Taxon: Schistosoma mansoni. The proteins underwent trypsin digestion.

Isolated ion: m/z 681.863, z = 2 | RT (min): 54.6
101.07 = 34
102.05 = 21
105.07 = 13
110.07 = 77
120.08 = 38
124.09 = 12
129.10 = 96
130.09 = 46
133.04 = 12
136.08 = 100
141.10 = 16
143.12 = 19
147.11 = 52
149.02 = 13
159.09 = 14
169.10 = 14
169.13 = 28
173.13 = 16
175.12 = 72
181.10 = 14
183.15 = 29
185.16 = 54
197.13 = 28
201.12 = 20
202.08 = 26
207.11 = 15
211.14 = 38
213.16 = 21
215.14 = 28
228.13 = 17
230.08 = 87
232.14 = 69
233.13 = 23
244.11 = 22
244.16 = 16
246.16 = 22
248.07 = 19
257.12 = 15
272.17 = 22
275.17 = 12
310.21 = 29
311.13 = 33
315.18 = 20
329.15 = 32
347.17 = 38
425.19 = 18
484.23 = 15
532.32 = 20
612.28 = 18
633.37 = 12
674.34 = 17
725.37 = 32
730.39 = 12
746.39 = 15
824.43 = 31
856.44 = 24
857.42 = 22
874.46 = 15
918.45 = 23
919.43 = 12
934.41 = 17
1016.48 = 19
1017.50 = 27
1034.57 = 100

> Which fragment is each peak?
y1 +R 175.12
y2 +G 232.14
y3 +N[Deamidated] 347.17
y4 +H 484.23
y5 +Q 612.28
y6 +I 725.37
y7 +V 824.43
y9 +PL 1034.57
b2 +ND 230.08
b3 +V 329.15
b3-18 311.13
a2 202.08
int(VPL) 310.21
immonium Q 101.07
immonium H 110.07

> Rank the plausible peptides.
  NDVPLVIQHN[Deamidated]GR	99%

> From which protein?
Basigin (A0A5K4F2R6), residues 290 to 301.